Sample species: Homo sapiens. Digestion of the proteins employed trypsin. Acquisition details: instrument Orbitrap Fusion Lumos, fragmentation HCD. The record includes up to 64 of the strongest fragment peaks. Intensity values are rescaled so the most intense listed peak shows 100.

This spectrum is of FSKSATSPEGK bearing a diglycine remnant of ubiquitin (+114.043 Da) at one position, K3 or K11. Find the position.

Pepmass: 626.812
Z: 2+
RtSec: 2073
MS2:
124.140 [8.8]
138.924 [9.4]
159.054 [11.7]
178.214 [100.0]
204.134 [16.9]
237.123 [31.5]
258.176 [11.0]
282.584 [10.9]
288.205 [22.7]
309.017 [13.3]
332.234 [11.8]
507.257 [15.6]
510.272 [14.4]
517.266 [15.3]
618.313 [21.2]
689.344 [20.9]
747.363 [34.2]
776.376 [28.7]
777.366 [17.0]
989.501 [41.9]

Modification at K3 explains y6+ at 618.313, y7+ at 689.344 and y8+ at 776.376; modification at K11 does not. The modification is on K3: FSK(gg)SATSPEGK.

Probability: 99%
Ions assigned: 776.376 y8+, 618.313 y6+, 689.344 y7+, 204.134 y2+